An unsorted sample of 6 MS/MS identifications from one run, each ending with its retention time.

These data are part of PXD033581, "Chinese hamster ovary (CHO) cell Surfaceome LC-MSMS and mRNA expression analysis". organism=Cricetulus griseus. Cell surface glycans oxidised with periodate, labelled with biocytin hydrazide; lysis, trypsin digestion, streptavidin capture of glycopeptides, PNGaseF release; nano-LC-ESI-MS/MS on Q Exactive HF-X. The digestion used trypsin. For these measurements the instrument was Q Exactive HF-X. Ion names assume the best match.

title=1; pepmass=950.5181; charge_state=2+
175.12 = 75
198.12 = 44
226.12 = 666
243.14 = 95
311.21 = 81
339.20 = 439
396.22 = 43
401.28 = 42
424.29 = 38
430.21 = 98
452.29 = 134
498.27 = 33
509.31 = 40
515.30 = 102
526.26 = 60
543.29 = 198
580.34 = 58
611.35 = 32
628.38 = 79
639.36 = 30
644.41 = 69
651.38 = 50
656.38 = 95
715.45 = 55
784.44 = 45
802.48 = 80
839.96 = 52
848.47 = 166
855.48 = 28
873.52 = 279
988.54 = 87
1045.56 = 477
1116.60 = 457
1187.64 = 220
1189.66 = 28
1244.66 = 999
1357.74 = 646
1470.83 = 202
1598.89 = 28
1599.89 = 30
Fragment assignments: y1+ +R 175.12 | y3+ +LL 401.28 | y6+ +GSV 644.41 | y7+ +A 715.45 | y8+ +S 802.48 | y9+ +A 873.52 | y10+ +N[Deamidated] 988.54 | y11+ +G 1045.56 | y12+ +A 1116.60 | y13+ +A 1187.64 | y14+ +G 1244.66 | y15+ +L 1357.74 | y16+ +I 1470.83 | y17+ +Q 1598.89 | y18++ +P 848.47 | b4+ 430.21 | b5+ +I 543.29 | b6+ +L 656.38 | b8+ +GA 784.44 | b9+ +A 855.48 | y18-NH3++ 839.96 | b5-NH3+ 526.26 | b6-NH3+ 639.36 | a5+ 515.30 | a6+ 628.38 | int(PQ-CO) 198.12 | int(PQ) 226.12 | int(PQI) 339.20 | int(PQIL) 452.29 | int(PQILG) 509.31 | int(PQILGA) 580.34 | y17+ iso1 1599.89
Candidate: GFPQILGAAGN[Deamidated]ASAGSVLLR
Posterior probability: 99%
Lower-ranked matches: none
Elution time: 76.6 minutes

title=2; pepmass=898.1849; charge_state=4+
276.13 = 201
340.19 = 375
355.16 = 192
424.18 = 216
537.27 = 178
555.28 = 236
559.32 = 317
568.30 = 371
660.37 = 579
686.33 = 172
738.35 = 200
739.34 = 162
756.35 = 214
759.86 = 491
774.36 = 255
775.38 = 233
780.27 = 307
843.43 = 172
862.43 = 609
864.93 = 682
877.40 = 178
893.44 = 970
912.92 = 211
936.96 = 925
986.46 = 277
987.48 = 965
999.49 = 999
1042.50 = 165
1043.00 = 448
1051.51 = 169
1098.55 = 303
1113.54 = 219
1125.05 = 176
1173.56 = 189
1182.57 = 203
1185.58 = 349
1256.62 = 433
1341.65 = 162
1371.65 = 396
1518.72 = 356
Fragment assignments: y5+ 559.32 | y6+ +T 660.37 | y8+ +SD 862.43 | y9+ +H 999.49 | y10+ +V 1098.55 | y11+ +S 1185.58 | y12+ +A 1256.62 | y13+ +N[Deamidated] 1371.65 | y13++ 686.33 | y14+ +F 1518.72 | y14++ 759.86 | y16++ +PI 864.93 | y17++ +G 893.44 | y18++ +S 936.96 | y19++ +T 987.48 | y20++ +Q 1051.51 | y21++ +F 1125.05 | b8+ 774.36 | b11+ +PIE 1113.54 | b13+ +ID 1341.65 | y20-H2O++ 1042.50 | y20-NH3++ 1043.00 | y22-H2O++ 1173.56 | b4-H2O+ 355.16 | b6-H2O+ 555.28 | b8-H2O+ 756.35 | int(FQ) 276.13 | int(PIE) 340.19 | int(PIEID) 568.30
Candidate: EAATSLSNPIEIDFQTSGPIFN[Deamidated]ASVHSDTPSVTR
Posterior probability: 99%
Lower-ranked matches: none
Elution time: 75.5 minutes

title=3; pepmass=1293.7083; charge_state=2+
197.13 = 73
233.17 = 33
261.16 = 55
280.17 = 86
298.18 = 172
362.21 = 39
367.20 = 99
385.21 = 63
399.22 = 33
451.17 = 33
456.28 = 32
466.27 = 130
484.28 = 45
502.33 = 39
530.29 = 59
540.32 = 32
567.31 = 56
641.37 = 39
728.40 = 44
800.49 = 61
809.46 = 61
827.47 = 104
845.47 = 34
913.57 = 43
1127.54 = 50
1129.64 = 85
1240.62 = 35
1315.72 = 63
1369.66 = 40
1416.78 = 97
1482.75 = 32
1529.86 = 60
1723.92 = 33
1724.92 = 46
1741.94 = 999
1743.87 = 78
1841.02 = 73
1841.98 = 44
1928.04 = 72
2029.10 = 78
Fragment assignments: y4+ 502.33 | y7+ +NAL 800.49 | y8+ +L 913.57 | y10+ +SE 1129.64 | y11+ +W 1315.72 | y12+ +T 1416.78 | y13+ +I 1529.86 | y15+ +PN[Deamidated] 1741.94 | y16+ +V 1841.02 | y17+ +S 1928.04 | y18+ +T 2029.10 | b2+ +LF 261.16 | b3+ +T 362.21 | b8+ 845.47 | y15-H2O+ 1723.92 | y15-NH3+ 1724.92 | b5-H2O+ 540.32 | b6-H2O+ 641.37 | b7-H2O+ 728.40 | b8-H2O+ 827.47 | a2+ 233.17 | int(PV) 197.13 | int(TPV-H2O) 280.17 | int(TPV) 298.18 | int(PVTS) 385.21 | int(TPVT) 399.22 | int(PVTSV) 484.28
Candidate: LFTPVTSVPN[Deamidated]ITWSELNALELLK
Posterior probability: 95%
Lower-ranked matches: none
Elution time: 91.5 minutes

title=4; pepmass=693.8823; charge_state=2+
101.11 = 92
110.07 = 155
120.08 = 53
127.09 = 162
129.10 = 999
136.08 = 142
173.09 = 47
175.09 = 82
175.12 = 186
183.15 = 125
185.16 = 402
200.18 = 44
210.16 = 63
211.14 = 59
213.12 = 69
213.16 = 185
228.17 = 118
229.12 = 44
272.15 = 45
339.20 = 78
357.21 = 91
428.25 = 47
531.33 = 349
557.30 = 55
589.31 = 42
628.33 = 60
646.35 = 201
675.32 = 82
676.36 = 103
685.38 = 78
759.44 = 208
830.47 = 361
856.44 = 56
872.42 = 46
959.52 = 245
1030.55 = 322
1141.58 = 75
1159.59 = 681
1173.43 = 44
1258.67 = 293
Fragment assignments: y1+ +R 175.12 | y5+ 531.33 | y6+ +N[Deamidated] 646.35 | y7+ +L 759.44 | y8+ +A 830.47 | y9+ +E 959.52 | y10+ +A 1030.55 | y11+ +E 1159.59 | y12+ +V 1258.67 | b2+ +KV 228.17 | b3+ +E 357.21 | b4+ +A 428.25 | b5+ +E 557.30 | b6+ +A 628.33 | b8+ +LN[Deamidated] 856.44 | y11-H2O+ 1141.58 | b2-H2O+ 210.16 | b2-NH3+ 211.14 | b3-H2O+ 339.20 | a1+ 101.11 | a2+ 200.18 | int(AT) 173.09 | int(VE) 229.12
Candidate: KVEAEALN[Deamidated]ATAIR
Posterior probability: 99%
Lower-ranked matches: none
Elution time: 41.9 minutes

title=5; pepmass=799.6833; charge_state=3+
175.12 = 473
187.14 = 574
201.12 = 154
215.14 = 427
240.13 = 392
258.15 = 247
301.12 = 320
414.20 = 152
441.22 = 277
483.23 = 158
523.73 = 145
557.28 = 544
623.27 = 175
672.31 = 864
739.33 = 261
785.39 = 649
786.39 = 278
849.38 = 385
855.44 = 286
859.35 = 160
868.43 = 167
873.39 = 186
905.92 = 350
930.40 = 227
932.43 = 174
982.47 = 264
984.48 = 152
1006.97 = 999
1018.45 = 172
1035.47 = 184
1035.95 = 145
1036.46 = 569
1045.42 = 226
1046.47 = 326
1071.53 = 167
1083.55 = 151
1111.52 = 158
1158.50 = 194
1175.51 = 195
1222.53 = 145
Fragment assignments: y1+ +R 175.12 | y5+ 557.28 | y6+ +N[Deamidated] 672.31 | y7+ +L 785.39 | y8+ +M[Oxidation] 932.43 | y9+ +N 1046.47 | y9++ 523.73 | y10+ +E 1175.51 | b3+ +DGQ 301.12 | b4+ +L 414.20 | b8+ 873.39 | b9+ +Y 1036.46 | b10+ +W 1222.53 | y8-CH4SO+ 868.43 | y9-CH4SO+ 982.47 | y10-CH4SO+ 1111.52 | y10-NH3+ 1158.50 | b9-H2O+ 1018.45 | int(KE-H2O) 240.13 | int(KE) 258.15
Candidate: DGQLKEDSYWENM[Oxidation]LN[Deamidated]SSAHR
Posterior probability: 99%
Lower-ranked matches: none
Elution time: 56.5 minutes

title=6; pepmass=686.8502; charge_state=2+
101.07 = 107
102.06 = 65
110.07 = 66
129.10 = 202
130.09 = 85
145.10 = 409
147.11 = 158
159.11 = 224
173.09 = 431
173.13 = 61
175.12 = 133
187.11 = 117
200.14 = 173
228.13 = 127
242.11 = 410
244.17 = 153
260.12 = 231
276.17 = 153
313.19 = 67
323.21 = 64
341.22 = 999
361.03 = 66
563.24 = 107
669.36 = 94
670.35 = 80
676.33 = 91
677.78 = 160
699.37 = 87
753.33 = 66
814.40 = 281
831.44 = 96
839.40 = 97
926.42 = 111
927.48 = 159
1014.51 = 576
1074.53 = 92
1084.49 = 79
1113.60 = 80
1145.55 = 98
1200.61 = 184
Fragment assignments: y1+ +K 147.11 | y2+ +P 244.17 | y3+ +P 341.22 | y6+ +QTE 699.37 | y7+ +N[Deamidated] 814.40 | y8+ +I 927.48 | y9+ +S 1014.51 | y11+ +SV 1200.61 | b2+ +TA 173.09 | b3+ +S 260.12 | y1-H2O+ 129.10 | y1-NH3+ 130.09 | y3-H2O+ 323.21 | b3-H2O+ 242.11 | a2+ 145.10 | int(SV-CO) 159.11 | int(SV) 187.11 | imm(Q) 101.07 | imm(E) 102.06
Candidate: TASVSIN[Deamidated]QTEPPK
Posterior probability: 99%
Lower-ranked matches: none
Elution time: 34.8 minutes